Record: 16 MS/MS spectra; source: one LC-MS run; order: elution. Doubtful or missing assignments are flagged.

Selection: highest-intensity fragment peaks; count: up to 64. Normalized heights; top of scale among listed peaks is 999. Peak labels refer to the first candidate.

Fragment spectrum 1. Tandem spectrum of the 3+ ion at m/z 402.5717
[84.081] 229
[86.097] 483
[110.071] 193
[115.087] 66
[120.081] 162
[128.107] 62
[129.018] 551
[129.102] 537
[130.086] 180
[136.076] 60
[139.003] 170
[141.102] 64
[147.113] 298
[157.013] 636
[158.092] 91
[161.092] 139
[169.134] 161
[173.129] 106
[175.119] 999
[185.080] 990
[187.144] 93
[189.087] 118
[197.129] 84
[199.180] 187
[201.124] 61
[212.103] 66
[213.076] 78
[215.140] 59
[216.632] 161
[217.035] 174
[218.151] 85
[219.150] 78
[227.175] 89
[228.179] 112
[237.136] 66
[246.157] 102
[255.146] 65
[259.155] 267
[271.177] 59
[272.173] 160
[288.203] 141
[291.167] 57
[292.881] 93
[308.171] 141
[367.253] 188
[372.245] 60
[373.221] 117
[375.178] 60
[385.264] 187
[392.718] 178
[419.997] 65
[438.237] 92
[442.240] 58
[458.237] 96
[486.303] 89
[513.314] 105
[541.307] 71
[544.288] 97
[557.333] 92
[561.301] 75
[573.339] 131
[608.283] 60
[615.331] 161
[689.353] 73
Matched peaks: no assignments
Candidate: no reliable match
Measured neutral mass: 1204.693 Da

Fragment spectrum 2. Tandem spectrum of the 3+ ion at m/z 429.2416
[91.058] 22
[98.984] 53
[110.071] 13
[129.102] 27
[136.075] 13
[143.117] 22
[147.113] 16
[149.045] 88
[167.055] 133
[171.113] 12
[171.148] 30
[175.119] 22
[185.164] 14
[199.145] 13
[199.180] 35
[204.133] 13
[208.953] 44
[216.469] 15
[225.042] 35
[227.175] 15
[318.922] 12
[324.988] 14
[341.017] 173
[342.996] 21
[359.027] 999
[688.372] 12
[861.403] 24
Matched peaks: {"147.113": "y1 +K", "204.133": "y2 +G", "861.403": "y8", "227.175": "b2 +IL", "129.102": "y1-H2O", "199.180": "a2"}
Candidate: ILVVADNNKDGK (confidence 90%)
PTMs: none
Precursor mass error: -0.6 ppm
Explained intensity: 7%
Bond coverage: 4 of 11
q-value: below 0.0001
Measured neutral mass: 1284.703 Da

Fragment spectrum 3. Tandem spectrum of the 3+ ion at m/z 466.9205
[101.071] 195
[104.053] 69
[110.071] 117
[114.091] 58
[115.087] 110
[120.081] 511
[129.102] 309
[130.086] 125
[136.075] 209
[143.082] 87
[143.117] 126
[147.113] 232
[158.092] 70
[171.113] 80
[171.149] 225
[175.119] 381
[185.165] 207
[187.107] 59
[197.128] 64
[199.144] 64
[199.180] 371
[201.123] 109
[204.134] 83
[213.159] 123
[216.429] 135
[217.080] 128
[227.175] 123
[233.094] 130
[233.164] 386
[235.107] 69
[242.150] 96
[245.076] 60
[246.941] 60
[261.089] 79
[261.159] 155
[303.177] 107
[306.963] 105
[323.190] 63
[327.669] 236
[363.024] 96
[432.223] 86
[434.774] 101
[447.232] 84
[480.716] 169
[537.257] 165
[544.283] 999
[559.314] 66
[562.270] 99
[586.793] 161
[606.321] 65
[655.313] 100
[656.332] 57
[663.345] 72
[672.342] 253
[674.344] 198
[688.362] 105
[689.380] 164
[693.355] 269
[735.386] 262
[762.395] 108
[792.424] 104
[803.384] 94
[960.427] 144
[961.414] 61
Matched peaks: {"175.119": "y1 +R", "562.270": "y4 +SYH", "960.427": "y8", "480.716": "y8^2+", "537.257": "y9^2+ +L", "586.793": "y10^2+ +V", "227.175": "b2 +II", "158.092": "y1-NH3", "199.180": "a2", "110.071": "immonium H", "136.075": "immonium Y"}
Candidate: IIVLSSSHSYHR (confidence 99%)
PTMs: none
Precursor mass error: -1.3 ppm
Explained intensity: 20%
Bond coverage: 5 of 11
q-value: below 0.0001
Measured neutral mass: 1397.740 Da

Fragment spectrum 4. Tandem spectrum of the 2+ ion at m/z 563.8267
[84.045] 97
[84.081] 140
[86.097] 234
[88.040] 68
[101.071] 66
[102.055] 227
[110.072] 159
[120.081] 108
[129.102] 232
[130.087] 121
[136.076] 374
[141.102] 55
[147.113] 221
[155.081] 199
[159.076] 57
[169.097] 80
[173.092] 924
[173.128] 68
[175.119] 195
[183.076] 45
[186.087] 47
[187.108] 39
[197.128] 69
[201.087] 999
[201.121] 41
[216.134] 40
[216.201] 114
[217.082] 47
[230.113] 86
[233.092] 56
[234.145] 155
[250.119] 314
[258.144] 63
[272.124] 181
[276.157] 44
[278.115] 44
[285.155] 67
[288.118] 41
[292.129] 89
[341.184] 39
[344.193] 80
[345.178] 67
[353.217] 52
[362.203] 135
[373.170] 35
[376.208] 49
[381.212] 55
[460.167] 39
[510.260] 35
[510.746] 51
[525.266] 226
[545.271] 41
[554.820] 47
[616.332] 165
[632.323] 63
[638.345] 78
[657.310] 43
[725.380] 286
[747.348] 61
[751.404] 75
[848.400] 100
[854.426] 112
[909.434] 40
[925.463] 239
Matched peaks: {"147.113": "y1 +K", "276.157": "y2 +E", "616.332": "y5 +PDK", "186.087": "b2 +QG", "285.155": "b3 +V", "129.102": "y1-H2O", "130.087": "y1-NH3", "258.144": "y2-H2O", "381.212": "b4-NH3", "101.071": "a1", "554.820": "precursor-H2O^2+", "84.045": "immonium E-H2O", "84.081": "immonium K-NH3", "86.097": "immonium L/I", "88.040": "immonium D", "102.055": "immonium E"}
Candidate: QGVLLPDKEK (confidence 90%)
PTMs: none
Precursor mass error: -0.5 ppm
Explained intensity: 23%
Bond coverage: 5 of 9
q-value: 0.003
Measured neutral mass: 1125.639 Da
Probable second peptide in the scan: AEAESLYQSK, charge 2, m/z 563.27; its peaks: b2 201.087, y2 234.145, b3 272.124, y3 362.203, y4 525.266, y6 725.380, y7 854.426, y8 925.463

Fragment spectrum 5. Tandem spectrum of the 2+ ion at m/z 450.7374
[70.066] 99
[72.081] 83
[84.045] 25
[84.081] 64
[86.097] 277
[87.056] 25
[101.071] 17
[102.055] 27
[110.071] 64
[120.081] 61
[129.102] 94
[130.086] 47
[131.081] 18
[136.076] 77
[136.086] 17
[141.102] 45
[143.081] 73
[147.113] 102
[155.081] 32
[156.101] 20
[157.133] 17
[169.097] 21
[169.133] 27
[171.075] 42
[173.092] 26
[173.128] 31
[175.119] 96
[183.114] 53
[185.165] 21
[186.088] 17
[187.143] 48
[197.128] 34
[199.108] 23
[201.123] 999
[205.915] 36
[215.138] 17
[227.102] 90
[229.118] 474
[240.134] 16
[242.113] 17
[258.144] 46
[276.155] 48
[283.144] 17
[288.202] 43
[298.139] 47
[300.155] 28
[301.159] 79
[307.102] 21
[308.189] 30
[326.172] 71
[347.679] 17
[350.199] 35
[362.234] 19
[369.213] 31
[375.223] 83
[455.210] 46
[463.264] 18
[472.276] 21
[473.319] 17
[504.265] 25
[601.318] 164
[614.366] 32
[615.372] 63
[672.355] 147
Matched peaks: {"147.113": "y1 +K", "276.155": "y2 +E", "375.223": "y3 +V", "504.265": "y4 +E", "601.318": "y5 +P", "301.159": "y5^2+", "672.355": "y6 +A", "229.118": "b2 +DL", "300.155": "b3 +A", "129.102": "y1-H2O", "130.086": "y1-NH3", "258.144": "y2-H2O", "201.123": "a2", "141.102": "int(AP-CO)", "169.097": "int(AP)", "199.108": "int(PE-CO)", "227.102": "int(PE)", "298.139": "int(APE)", "326.172": "int(PEV)", "455.210": "int(PEVE)", "70.066": "immonium P", "72.081": "immonium V", "84.045": "immonium E-H2O", "84.081": "immonium K-NH3", "86.097": "immonium L/I", "102.055": "immonium E"}
Candidate: DLAPEVEK (confidence 99%)
PTMs: none
Precursor mass error: +0.3 ppm
Explained intensity: 72%
Bond coverage: 6 of 7
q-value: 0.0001
Measured neutral mass: 899.460 Da

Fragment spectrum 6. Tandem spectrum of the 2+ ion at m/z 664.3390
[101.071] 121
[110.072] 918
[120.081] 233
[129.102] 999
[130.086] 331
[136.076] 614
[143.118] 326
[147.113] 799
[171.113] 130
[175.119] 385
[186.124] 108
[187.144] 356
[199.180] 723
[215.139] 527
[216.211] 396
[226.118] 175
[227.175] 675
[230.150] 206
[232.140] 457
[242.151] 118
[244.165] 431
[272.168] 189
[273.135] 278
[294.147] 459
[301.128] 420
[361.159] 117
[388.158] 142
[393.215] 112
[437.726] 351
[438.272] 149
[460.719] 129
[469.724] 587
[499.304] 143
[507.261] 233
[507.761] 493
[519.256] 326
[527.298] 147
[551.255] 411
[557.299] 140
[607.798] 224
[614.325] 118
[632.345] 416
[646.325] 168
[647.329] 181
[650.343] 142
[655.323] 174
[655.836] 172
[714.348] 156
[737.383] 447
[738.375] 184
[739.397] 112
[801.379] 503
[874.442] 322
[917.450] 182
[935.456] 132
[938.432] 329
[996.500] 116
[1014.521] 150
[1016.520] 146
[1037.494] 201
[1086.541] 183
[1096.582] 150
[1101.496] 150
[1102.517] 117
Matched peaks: {"147.113": "y1 +K", "294.147": "y2 +M[Oxidation]", "393.215": "y3 +V", "714.348": "y6 +SFS", "801.379": "y7 +S", "938.432": "y8 +H", "469.724": "y8^2+", "1101.496": "y9 +Y", "551.255": "y9^2+", "607.798": "y10^2+ +L", "227.175": "b2 +IL", "527.298": "b4 +YH", "614.325": "b5 +S", "935.456": "b8 +SFS", "129.102": "y1-H2O", "130.086": "y1-NH3", "230.150": "y2-CH4SO", "737.383": "y7-CH4SO", "874.442": "y8-CH4SO", "437.726": "y8-CH4SO^2+", "460.719": "y8-H2O^2+", "519.256": "y9-CH4SO^2+", "917.450": "b8-H2O", "1016.520": "b9-H2O", "199.180": "a2", "499.304": "a4", "273.135": "int(YH-CO)", "301.128": "int(YH)", "388.158": "int(YHS)", "110.072": "immonium H", "120.081": "immonium F", "136.076": "immonium Y"}
Candidate: ILYHSSFSVM[Oxidation]K (confidence 99%)
PTMs: oxidation on M10
Precursor mass error: -0.6 ppm
Explained intensity: 62%
Bond coverage: 8 of 10
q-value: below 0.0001
Measured neutral mass: 1326.663 Da

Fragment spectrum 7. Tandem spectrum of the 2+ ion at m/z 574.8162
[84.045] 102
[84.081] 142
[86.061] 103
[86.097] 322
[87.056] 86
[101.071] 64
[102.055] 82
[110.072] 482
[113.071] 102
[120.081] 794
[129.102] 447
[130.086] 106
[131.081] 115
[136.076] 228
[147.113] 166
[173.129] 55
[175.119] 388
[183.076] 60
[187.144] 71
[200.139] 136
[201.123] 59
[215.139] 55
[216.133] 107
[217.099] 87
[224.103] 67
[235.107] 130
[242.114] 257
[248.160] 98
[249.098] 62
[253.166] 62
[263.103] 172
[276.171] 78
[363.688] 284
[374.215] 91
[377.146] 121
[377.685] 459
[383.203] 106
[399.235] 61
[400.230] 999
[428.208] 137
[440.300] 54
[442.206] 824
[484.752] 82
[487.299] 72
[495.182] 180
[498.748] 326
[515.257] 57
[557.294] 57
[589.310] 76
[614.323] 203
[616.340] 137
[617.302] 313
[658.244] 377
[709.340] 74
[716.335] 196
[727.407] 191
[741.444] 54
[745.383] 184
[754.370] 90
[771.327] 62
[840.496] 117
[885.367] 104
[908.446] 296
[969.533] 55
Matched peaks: {"147.113": "y1 +K", "248.160": "y2 +T", "709.340": "y6", "440.300": "b4", "741.444": "b7 +PFG", "129.102": "y1-H2O", "130.086": "y1-NH3", "253.166": "b2-NH3", "84.081": "immonium K-NH3", "86.097": "immonium L/I", "120.081": "immonium F"}
Candidate: LRGLPFGC[Carbamidomethyl]TK (confidence 90%)
PTMs: carbamidomethylation on C8
Precursor mass error: +0.6 ppm
Explained intensity: 20%
Bond coverage: 4 of 9
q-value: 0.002
Measured neutral mass: 1147.618 Da
Probable second peptide in the scan: FDNLYC[Carbamidomethyl]C[Carbamidomethyl]R, charge 2, m/z 574.24; its peaks: y1 175.119, b2 263.103, b3 377.146, y3 495.182, y4 658.244, y5 771.327

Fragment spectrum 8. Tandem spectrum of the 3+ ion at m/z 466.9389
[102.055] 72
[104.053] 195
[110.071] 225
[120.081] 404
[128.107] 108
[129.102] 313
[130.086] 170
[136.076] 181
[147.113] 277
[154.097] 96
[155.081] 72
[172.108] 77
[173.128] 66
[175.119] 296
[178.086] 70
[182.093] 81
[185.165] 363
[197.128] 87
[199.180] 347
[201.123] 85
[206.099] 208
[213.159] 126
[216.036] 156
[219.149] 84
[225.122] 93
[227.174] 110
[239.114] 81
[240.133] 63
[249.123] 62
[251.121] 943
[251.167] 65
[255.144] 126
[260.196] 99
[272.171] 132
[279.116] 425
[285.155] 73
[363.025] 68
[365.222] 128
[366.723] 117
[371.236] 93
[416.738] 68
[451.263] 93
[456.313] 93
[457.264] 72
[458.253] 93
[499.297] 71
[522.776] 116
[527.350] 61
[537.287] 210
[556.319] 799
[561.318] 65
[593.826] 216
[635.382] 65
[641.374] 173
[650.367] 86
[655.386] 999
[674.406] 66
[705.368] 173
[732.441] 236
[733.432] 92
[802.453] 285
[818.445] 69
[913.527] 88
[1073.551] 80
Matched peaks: {"147.113": "y1 +K", "260.196": "y2 +L", "456.313": "y4 +PV", "527.350": "y5 +A", "913.527": "y8 +EEK", "457.264": "y8^2+", "1073.551": "y9 +C[Carbamidomethyl]", "537.287": "y9^2+", "593.826": "y10^2+ +I", "650.367": "y11^2+ +L", "213.159": "b2 +VL", "129.102": "y1-H2O", "130.086": "y1-NH3", "641.374": "y11-H2O^2+", "185.165": "a2", "102.055": "immonium E"}
Candidate: VLIC[Carbamidomethyl]EEKAPVLK (confidence 99%)
PTMs: carbamidomethylation on C4
Precursor mass error: -0.3 ppm
Explained intensity: 22%
Bond coverage: 8 of 11
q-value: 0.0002
Measured neutral mass: 1397.795 Da

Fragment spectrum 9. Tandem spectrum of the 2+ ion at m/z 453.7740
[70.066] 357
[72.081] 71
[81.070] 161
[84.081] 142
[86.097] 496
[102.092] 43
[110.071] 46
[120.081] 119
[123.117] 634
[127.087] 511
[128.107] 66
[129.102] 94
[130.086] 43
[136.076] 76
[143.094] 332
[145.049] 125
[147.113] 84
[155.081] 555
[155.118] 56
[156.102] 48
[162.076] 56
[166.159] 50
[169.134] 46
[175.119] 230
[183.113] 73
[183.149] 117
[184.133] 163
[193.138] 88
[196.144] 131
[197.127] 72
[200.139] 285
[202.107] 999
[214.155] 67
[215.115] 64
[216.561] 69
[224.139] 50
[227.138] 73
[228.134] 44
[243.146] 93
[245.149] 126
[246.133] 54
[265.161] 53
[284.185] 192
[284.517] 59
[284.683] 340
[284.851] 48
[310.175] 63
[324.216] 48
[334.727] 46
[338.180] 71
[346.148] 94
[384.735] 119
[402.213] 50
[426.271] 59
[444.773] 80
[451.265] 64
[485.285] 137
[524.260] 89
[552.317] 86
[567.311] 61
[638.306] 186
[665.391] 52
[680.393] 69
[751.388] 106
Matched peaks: {"175.119": "y1 +R", "451.265": "y3 +YI", "552.317": "y4 +T", "665.391": "y5 +L", "224.139": "b2-H2O", "214.155": "a2", "444.773": "precursor-H2O^2+", "86.097": "immonium L/I", "136.076": "immonium Y"}
Candidate: QLLTYIR (confidence 55%)
Measured neutral mass: 905.533 Da

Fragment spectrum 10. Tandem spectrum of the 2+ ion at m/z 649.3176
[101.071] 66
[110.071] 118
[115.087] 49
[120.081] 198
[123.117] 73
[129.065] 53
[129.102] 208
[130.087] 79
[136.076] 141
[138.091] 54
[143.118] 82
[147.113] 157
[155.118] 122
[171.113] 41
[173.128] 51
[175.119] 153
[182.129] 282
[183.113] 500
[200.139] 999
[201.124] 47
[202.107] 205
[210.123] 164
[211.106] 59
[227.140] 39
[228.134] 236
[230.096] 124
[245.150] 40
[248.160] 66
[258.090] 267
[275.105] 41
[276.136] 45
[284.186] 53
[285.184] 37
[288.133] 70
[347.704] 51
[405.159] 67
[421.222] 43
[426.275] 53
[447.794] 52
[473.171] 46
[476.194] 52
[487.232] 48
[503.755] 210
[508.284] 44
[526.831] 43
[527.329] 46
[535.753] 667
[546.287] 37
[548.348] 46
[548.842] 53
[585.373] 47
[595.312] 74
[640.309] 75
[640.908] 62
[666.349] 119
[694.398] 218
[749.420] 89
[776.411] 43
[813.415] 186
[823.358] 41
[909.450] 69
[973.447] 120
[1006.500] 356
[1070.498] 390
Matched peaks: {"147.113": "y1 +K", "248.160": "y2 +T", "508.284": "y4 +M[Oxidation]L", "595.312": "y5 +S", "666.349": "y6 +A", "813.415": "y7 +F", "973.447": "y8 +C[Carbamidomethyl]", "487.232": "y8^2+", "1070.498": "y9 +P", "535.753": "y9^2+", "228.134": "b2 +QV", "129.102": "y1-H2O", "130.087": "y1-NH3", "749.420": "y7-CH4SO", "909.450": "y8-CH4SO", "1006.500": "y9-CH4SO", "503.755": "y9-CH4SO^2+", "210.123": "b2-H2O", "211.106": "b2-NH3", "101.071": "a1", "200.139": "a2", "640.309": "precursor-H2O^2+", "230.096": "int(PC[Carbamidomethyl]-CO)", "258.090": "int(PC[Carbamidomethyl])", "405.159": "int(PC[Carbamidomethyl]F)", "476.194": "int(PC[Carbamidomethyl]FA)", "120.081": "immonium F"}
Candidate: QVPC[Carbamidomethyl]FASM[Oxidation]LTK (confidence 99%)
PTMs: carbamidomethylation on C4 and oxidation on M8
Precursor mass error: +0.0 ppm
Explained intensity: 62%
Bond coverage: 8 of 10
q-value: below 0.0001
Measured neutral mass: 1296.621 Da

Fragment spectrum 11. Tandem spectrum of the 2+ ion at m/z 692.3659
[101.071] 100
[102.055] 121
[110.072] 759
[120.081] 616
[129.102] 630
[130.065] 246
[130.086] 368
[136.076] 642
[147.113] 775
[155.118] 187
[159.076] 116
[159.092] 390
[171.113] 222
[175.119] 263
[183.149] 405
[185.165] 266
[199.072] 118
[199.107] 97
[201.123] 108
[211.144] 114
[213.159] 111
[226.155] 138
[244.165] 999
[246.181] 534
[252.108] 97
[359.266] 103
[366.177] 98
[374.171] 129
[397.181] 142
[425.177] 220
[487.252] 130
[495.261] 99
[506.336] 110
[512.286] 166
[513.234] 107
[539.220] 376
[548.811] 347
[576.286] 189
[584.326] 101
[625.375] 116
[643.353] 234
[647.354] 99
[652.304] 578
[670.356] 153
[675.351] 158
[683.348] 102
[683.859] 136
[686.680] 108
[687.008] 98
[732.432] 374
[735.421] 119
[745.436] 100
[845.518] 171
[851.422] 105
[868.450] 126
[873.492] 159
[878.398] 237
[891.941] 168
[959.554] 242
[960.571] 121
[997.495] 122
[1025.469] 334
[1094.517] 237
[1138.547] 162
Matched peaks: {"147.113": "y1 +K", "246.181": "y2 +V", "359.266": "y3 +I", "506.336": "y4 +F", "732.432": "y6 +PE", "845.518": "y7 +L", "959.554": "y8 +N", "548.811": "y9^2+ +H", "584.326": "y10^2+ +A", "425.177": "b4", "539.220": "b5 +N", "652.304": "b6 +L", "878.398": "b8 +PE", "1025.469": "b9 +F", "513.234": "b9^2+", "1138.547": "b10 +I", "129.102": "y1-H2O", "130.086": "y1-NH3", "199.072": "b2-H2O", "366.177": "b7-H2O^2+", "397.181": "a4", "683.859": "precursor-NH3^2+", "183.149": "int(LP-CO)", "185.165": "int(IV-CO)", "211.144": "int(LP)", "213.159": "int(IV)", "252.108": "int(HN)", "374.171": "int(PEF)", "487.252": "int(LPEF)", "102.055": "immonium E", "110.072": "immonium H", "120.081": "immonium F"}
Candidate: DTAHNLPEFIVK (confidence 99%)
PTMs: none
Precursor mass error: -1.6 ppm
Explained intensity: 59%
Bond coverage: 9 of 11
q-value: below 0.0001
Measured neutral mass: 1382.717 Da

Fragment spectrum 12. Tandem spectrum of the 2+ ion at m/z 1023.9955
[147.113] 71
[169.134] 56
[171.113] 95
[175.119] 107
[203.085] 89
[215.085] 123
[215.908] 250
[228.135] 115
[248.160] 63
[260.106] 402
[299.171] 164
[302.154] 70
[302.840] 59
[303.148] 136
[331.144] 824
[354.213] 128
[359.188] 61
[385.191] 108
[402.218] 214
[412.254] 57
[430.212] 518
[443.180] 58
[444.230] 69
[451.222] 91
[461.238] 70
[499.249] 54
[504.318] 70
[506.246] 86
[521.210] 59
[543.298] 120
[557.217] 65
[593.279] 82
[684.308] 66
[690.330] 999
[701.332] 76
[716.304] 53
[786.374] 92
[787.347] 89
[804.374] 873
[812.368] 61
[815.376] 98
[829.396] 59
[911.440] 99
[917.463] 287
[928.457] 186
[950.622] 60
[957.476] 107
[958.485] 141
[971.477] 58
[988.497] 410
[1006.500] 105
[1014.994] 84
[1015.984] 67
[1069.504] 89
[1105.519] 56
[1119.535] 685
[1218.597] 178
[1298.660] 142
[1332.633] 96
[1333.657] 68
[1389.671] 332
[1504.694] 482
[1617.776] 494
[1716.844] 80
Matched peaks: {"147.113": "y1 +K", "248.160": "y2 +T", "506.246": "y4 +EE", "593.279": "y5 +S", "690.330": "y6 +P", "804.374": "y7 +N", "917.463": "y8 +I", "988.497": "y9 +A", "1119.535": "y10 +M", "1218.597": "y11 +V", "1332.633": "y12 +N", "1389.671": "y13 +G", "1504.694": "y14 +D", "1617.776": "y15 +I", "1716.844": "y16 +V", "260.106": "b3 +GAM", "331.144": "b4 +A", "430.212": "b5 +V", "543.298": "b6 +I", "829.396": "b9 +DGN", "928.457": "b10 +V", "359.188": "y3-H2O", "787.347": "y7-NH3", "971.477": "y9-NH3", "812.368": "b9-NH3", "911.440": "b10-NH3", "303.148": "a4", "402.218": "a5", "1014.994": "precursor-H2O^2+", "171.113": "int(AV)", "203.085": "int(AM)", "228.135": "int(IN)", "299.171": "int(AIN)", "302.154": "int(MAV)", "443.180": "int(PSEE)"}
Candidate: GAMAVIDGNVMAINPSEETK (confidence 99%)
PTMs: none
Precursor mass error: +0.1 ppm
Explained intensity: 77%
Bond coverage: 16 of 19
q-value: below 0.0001
Measured neutral mass: 2045.976 Da

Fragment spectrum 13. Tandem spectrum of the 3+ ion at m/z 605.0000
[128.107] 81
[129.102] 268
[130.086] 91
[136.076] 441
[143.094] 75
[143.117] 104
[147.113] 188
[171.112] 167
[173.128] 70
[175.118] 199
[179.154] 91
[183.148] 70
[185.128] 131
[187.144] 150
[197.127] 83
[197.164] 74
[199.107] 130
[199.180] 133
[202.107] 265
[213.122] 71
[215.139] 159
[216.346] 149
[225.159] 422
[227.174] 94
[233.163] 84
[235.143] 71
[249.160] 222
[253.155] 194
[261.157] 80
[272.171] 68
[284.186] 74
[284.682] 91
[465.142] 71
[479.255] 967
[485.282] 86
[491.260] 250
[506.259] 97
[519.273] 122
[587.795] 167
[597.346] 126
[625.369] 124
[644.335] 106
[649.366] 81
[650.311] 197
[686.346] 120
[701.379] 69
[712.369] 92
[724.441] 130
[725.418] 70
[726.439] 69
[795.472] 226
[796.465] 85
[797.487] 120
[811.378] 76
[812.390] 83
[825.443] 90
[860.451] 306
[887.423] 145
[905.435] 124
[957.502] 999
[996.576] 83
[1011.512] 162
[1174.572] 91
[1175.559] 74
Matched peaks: {"175.118": "y1 +R", "597.346": "y5", "712.369": "y6 +D", "825.443": "y7 +L", "1011.512": "y9 +GE", "506.259": "y9^2+", "1174.572": "y10 +Y", "587.795": "y10^2+", "644.335": "y11^2+ +L", "199.107": "b2 +TP", "171.112": "a2", "136.076": "immonium Y"}
Candidate: TPTLILYGELDHTLAR (confidence 99%)
PTMs: none
Precursor mass error: +0.0 ppm
Explained intensity: 18%
Bond coverage: 8 of 15
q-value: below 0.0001
Measured neutral mass: 1811.978 Da

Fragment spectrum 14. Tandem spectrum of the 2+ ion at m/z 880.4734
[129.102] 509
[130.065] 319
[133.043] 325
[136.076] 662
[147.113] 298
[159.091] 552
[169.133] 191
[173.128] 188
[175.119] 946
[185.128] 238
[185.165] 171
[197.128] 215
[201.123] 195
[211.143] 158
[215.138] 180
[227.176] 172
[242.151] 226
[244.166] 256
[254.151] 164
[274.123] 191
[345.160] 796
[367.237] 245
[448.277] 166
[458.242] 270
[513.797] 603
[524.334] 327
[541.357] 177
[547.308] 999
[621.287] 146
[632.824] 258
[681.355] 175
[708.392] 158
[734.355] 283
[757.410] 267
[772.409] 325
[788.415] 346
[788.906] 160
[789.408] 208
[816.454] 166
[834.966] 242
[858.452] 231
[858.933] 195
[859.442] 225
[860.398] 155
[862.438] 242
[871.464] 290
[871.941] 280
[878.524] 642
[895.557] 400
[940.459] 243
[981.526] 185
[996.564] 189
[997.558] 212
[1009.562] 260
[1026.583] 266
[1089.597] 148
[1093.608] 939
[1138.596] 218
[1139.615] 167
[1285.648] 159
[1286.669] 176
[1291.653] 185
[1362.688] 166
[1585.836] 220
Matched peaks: {"175.119": "y1 +R", "541.357": "y4 +PLR", "448.277": "y8^2+", "1026.583": "y9 +M", "513.797": "y9^2+", "708.392": "y12^2+ +LFE", "788.415": "y13^2+ +C[Carbamidomethyl]", "185.128": "b2 +AL", "345.160": "b3 +C[Carbamidomethyl]", "458.242": "b4 +L", "734.355": "b6 +FE", "1585.836": "b14", "524.334": "y4-NH3", "878.524": "y8-NH3", "1009.562": "y9-NH3", "1138.596": "y10-NH3", "871.464": "precursor-H2O^2+", "254.151": "int(GVP)", "367.237": "int(GVPL)", "133.043": "immonium C(cam)"}
Candidate: ALC[Carbamidomethyl]LFEMPTGVPLRR (confidence 99%)
PTMs: carbamidomethylation on C3
Precursor mass error: +2.8 ppm
Explained intensity: 37%
Bond coverage: 7 of 14
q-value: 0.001
Measured neutral mass: 1758.932 Da

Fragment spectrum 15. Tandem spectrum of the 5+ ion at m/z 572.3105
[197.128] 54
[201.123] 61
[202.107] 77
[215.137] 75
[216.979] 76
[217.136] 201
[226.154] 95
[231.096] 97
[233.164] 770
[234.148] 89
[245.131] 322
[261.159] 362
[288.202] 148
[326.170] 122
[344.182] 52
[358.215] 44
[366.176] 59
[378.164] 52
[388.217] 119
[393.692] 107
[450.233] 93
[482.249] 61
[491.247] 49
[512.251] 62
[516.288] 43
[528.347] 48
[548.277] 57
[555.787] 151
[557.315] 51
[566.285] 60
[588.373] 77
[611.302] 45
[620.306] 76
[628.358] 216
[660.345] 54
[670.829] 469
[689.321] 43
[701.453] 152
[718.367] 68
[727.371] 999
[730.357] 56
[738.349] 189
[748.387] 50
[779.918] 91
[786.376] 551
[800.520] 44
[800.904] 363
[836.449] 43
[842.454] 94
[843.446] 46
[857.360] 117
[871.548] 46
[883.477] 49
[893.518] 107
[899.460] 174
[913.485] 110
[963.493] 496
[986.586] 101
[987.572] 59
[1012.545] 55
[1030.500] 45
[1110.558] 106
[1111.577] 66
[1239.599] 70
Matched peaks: {"288.202": "y2 +LR", "779.918": "y13^2+", "836.449": "y14^2+ +I", "660.345": "y17^3+ +SGY", "366.176": "b3 +DHL", "566.285": "b5 +LS", "548.277": "b5-H2O", "748.387": "b7-H2O"}
Candidate: DHLLSISLSGYINYLDKNNPSKPLR (confidence 90%)
PTMs: none
Precursor mass error: +1.0 ppm
Explained intensity: 6%
Bond coverage: 6 of 24
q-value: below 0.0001
Measured neutral mass: 2856.516 Da
Probable second peptide in the scan: IMLPWDPSGK, charge 2, m/z 572.30; its peaks: b2 245.131, b3 358.215, y4 388.217, y6 689.321, y7 786.376, y8 899.460, y9 1030.500

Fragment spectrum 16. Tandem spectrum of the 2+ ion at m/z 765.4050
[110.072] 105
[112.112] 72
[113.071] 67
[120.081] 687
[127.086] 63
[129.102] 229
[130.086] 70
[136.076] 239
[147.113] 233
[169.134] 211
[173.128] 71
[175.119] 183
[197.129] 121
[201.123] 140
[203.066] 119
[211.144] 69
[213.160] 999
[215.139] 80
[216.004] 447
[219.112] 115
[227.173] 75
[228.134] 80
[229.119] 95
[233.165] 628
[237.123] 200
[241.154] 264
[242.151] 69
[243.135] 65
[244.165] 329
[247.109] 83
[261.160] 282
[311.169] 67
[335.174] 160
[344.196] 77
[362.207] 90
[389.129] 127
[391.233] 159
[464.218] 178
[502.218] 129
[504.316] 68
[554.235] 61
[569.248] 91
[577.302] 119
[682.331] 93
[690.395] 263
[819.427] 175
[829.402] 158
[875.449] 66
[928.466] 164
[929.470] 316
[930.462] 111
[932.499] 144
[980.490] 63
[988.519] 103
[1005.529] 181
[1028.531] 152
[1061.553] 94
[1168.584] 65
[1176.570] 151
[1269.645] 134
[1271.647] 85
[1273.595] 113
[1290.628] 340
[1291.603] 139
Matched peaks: {"147.113": "y1 +K", "244.165": "y2 +P", "391.233": "y3 +F", "504.316": "y4 +L", "690.395": "y5 +W", "1005.529": "y8 +SDI", "1269.645": "y10 +TY", "261.160": "b2 +LF", "362.207": "b3 +T", "129.102": "y1-H2O", "130.086": "y1-NH3", "988.519": "y8-NH3", "344.196": "b3-H2O", "233.165": "a2", "120.081": "immonium F", "136.076": "immonium Y"}
Candidate: LFTYSDIWLFPK (confidence 99%)
PTMs: none
Precursor mass error: -0.8 ppm
Explained intensity: 35%
Bond coverage: 8 of 11
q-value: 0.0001
Measured neutral mass: 1528.795 Da

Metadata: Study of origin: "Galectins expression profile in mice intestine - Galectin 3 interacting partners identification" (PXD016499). The sample analysed here came from Mus musculus. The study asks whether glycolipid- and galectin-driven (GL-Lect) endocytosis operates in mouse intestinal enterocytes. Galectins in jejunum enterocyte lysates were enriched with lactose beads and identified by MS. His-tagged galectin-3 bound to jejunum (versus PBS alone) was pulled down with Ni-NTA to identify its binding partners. Recorded for this sample: strain: C57BL/6; material: jejunum enterocytes. The digestion used trypsin. Fragmentation type: HCD.